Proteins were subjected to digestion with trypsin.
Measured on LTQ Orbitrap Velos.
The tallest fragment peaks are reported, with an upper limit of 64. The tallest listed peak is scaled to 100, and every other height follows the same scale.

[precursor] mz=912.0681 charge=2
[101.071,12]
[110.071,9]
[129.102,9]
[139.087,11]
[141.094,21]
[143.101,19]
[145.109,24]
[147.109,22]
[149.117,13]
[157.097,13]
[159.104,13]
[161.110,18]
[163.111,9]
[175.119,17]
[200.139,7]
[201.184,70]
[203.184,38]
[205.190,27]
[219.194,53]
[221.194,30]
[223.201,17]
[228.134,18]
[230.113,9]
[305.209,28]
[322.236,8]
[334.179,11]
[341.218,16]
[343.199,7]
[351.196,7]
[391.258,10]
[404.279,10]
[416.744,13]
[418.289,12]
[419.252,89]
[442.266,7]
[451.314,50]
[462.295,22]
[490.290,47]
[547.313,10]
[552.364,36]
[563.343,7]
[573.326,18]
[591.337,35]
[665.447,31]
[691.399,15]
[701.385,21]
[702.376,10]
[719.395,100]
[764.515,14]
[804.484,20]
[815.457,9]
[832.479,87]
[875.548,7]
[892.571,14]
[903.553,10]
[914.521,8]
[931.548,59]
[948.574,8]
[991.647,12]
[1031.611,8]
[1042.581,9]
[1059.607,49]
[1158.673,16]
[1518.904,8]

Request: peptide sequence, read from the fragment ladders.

The neutral mass of the precursor (m/z 912.0681, 2+) is 1822.122 Da.

y ladder (C-terminus first), start = water + proton (19.018):
y1 451.314: +432.296 = K(+304.21)
y2 552.364: +101.050 = T
y3 665.447: +113.083 = L/I
y4 764.515: +99.068 = V
y5 892.571: +128.056 = Q
y6 991.647: +99.076 = V
Last y -> MH+ (whole peptide): 831.48 = residues not identified by this step

The b ions, taken from the N-terminus, build up from a proton (1.007):
b1 419.252: +418.245 = N with the terminal +304.21
b2 490.290: +71.038 = A
b3 591.337: +101.047 = T
b4 719.395: +128.058 = Q
b5 832.479: +113.084 = L/I
b6 931.548: +99.069 = V
b7 1059.607: +128.059 = Q
b8 1158.673: +99.066 = V
Between the last b ion and the whole peptide (MH+ - H2O): 646.45 = residues not identified by this step

Peptide match [+304.2054]-NATQLVQVLTK[+304.2054]; calc. mass 1822.114 Da. Caveat: nothing in these steps tells L from I.

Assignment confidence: almost certain
Peak annotations: 451.314 y1 +K[+304.2054] | 552.364 y2 +T | 665.447 y3 +L | 764.515 y4 +V | 892.571 y5 +Q | 991.647 y6 +V | 419.252 b1 +[+304.2054]-N | 490.290 b2 +A | 591.337 b3 +T | 719.395 b4 +Q | 832.479 b5 +L | 931.548 b6 +V | 1059.607 b7 +Q | 1158.673 b8 +V | 875.548 y5-17 | 573.326 b3-18 | 701.385 b4-18 | 702.376 b4-17 | 815.457 b5-17 | 914.521 b6-17 | 1042.581 b7-17 | 391.258 a1 | 462.295 a2 | 563.343 a3 | 691.399 a4 | 804.484 a5 | 1031.611 a7 | 903.553 prec-17^2+ | 200.139 internal-VQ-28 | 228.134 internal-VQ | 230.113 internal-TQ | 341.218 internal-QLV | 343.199 internal-TQL | 442.266 internal-TQLV | 101.071 Imm-Q | 305.209 whole tag